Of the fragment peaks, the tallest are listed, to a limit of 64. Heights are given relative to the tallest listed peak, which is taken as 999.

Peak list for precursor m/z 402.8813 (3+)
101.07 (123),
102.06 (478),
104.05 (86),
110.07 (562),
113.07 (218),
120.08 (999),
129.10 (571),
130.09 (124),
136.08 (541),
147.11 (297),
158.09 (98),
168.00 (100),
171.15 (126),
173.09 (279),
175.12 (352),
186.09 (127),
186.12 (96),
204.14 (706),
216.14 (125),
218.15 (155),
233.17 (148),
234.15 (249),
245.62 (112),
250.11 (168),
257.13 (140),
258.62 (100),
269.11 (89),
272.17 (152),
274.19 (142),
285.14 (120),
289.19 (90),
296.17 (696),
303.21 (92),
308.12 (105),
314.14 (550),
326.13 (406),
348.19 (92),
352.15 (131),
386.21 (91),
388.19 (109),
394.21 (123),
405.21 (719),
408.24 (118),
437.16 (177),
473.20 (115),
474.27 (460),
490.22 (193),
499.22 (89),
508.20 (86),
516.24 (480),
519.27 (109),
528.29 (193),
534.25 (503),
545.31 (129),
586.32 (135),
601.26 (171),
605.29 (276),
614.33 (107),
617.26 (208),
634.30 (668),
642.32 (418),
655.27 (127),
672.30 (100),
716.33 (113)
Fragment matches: Imm-Q at 101.07; y1-H2O at 129.10; y1-NH3 at 130.09; Imm-Y at 136.08; y1 at 147.11; y2 at 218.15; y3 at 289.19; y4-NH3 at 386.21; y5 at 474.27; b4 at 519.27; b5 at 634.30
Putative peptide: ARYQDVANAAK
Confidence: near certain, 99%
Elemental formula: C51H83N17O17
Calculated mass: 1205.6153 Da
Mass error: +5.6 ppm
Intensity explained: 20%
Bond coverage: 6 of 10
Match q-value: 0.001
Source protein: Trimethylamine methyltransferase MttB (DEACI_1255, A0A8S0WF18)
Position in protein: 119-129
Measured neutral mass: 1205.622 Da
Order not fixed by the main ion series: A1-Q4, A7-N8
Probable co-eluting peptide: GMHFQAEGNSK (3+, m/z 402.52): y2 at 234.15; b3 at 326.13; y4 at 405.21; b4 at 473.20; y5 at 534.25; b5 at 601.26; y6 at 605.29; b6 at 672.30

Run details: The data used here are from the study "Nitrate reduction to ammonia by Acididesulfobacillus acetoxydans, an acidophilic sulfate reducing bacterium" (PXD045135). Source organism: Acididesulfobacillus acetoxydans. Experimental condition: strain: DSM 29876; material: cells; medium: anoxic basal medium with glycerol and yeast extract; time: mid-exponential phase; treatment: sulfate as electron acceptor (20 mM sulfate). Protease for the digest: trypsin. The spectra come from Orbitrap Exploris 480, and fragmentation was by HCD.